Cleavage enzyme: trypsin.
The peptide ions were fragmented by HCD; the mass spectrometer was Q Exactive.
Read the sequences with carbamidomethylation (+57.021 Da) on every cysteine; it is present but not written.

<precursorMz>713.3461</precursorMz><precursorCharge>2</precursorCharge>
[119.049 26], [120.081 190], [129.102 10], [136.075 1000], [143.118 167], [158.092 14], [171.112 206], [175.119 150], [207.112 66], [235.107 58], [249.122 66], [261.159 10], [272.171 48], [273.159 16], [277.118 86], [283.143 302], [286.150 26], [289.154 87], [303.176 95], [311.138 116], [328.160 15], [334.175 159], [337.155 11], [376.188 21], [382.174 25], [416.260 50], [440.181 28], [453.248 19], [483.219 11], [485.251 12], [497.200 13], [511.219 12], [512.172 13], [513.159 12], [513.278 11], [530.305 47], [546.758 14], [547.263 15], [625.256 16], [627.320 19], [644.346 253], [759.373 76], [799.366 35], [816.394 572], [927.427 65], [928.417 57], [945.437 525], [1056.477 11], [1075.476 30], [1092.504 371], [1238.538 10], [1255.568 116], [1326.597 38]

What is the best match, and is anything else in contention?
VAYFEGDNNLQR
Est. probability: 99%

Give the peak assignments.
136.075: imm. Y, 816.394: y7, 945.437: y8, 1092.504: y9, 283.143: YF-28 internal, 644.346: y5, 171.112: b2, 120.081: imm. F, 143.118: a2, 334.175: b3, 175.119: y1, 1255.568: y10, 311.138: YF internal, 303.176: y2, 277.118: FE internal, 759.373: y6, 207.112: AY-28 internal, 249.122: FE-28 internal, 927.427: y8-18, 235.107: AY internal, 928.417: y8-17, 416.260: y3, 530.305: y4, 1326.597: y11, 799.366: y7-17, 1075.476: y9-17, 440.181: YFE internal, 286.150: y2-17, 382.174: AYF internal, 627.320: y5-17, 547.263: y9(2+) M+1, 158.092: y1-17, 546.758: y9(2+), 497.200: YFEG internal, 511.219: AYFE internal, 513.278: y4-17, 1238.538: y10-17